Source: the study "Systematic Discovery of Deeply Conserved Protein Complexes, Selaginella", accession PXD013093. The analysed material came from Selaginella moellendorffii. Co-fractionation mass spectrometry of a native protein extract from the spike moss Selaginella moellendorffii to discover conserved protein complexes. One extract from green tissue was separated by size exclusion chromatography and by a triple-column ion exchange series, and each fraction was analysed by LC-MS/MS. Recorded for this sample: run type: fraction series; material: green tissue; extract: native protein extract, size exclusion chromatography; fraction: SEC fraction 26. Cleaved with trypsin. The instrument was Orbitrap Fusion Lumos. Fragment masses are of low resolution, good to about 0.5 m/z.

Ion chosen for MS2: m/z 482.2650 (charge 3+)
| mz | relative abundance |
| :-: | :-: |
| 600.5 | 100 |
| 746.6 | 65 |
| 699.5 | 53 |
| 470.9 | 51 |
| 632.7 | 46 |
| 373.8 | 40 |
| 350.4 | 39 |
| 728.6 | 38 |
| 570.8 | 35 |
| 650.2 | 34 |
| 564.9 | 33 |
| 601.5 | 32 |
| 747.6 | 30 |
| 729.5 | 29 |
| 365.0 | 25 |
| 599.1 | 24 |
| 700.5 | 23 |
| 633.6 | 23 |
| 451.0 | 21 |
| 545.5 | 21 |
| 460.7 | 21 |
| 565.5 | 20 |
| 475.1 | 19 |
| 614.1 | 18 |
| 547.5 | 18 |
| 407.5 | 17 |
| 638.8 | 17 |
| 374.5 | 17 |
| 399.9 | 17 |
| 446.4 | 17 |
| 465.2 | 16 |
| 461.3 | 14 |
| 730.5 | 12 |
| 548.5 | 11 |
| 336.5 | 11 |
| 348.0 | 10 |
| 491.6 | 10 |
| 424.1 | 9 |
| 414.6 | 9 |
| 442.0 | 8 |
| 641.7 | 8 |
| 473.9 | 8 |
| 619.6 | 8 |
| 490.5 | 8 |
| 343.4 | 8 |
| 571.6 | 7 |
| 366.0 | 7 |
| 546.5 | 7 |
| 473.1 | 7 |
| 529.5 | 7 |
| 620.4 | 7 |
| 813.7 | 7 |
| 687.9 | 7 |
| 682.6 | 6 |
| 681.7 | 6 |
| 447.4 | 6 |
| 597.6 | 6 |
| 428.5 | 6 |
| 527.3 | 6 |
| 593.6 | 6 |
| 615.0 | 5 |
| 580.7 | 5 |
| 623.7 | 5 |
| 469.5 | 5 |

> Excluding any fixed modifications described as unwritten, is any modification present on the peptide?
No.

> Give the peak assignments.
446.4 [y_4], 545.5 [y_5 +V], 746.6 [y_7 +NS], 373.8 [y_7++], 529.5 [b_4], 600.5 [b_5 +A], 699.5 [b_6 +V], 350.4 [b_6++], 813.7 [b_7 +N], 407.5 [b_7++], 451.0 [b_8++ +S], 593.6 [b_11++ +VDA], 650.2 [b_12++ +I], 428.5 [y_4-H2O], 442.0 [b_8-H2O++], 491.6 [b_9-H2O++], 447.4 [y_4 isotope], 546.5 [y_5 isotope], 601.5 [b_5 isotope], 700.5 [b_6 isotope], 747.6 [y_7 isotope]

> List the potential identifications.
KWVDAVNSVDAIK (0.99)

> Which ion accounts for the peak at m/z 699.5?
The ion b_6 accounts for m/z 699.5: the first 6 residues (KWVDAV), charge 1+.

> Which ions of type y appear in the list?
y4, y5 and y7.

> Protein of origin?
glutathione transferase (SELMODRAFT_407378, D8R5E7), residues 241 to 253; the same sequence is also encoded elsewhere (other genes: 8).

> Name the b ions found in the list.
b4, b5, b6, b7, b8, b11 and b12.